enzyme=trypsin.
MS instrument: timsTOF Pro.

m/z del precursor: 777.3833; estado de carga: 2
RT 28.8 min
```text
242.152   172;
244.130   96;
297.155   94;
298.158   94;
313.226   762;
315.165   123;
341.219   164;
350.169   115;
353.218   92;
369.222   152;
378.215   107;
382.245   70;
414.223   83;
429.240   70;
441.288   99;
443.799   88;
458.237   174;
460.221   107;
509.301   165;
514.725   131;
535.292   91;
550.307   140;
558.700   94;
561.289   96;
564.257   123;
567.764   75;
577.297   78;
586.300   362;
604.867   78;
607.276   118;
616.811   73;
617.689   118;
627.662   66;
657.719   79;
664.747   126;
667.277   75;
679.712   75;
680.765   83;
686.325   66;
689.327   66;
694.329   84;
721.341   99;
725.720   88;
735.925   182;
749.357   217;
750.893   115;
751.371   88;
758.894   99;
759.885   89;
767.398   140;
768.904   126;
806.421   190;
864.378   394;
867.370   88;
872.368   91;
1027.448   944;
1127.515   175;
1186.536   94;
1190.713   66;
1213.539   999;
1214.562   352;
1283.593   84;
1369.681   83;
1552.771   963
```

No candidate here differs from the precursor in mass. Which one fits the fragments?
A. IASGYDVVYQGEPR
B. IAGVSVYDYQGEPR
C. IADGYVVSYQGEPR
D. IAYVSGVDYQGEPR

B: IAGVSVYDYQGEPR.

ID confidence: 99%
Peak labels:
- 458.237: y4
- 586.300: y5
- 749.357: y6
- 864.378: y7
- 1027.448: y8
- 1213.539: y10
- 607.276: y10^2
- 242.152: b3
- 341.219: b4
- 509.301: b6-H2O
- 313.226: a4
- 244.130: int(GVS)
- 315.165: int(AGVS)
- 350.169: int(SVY)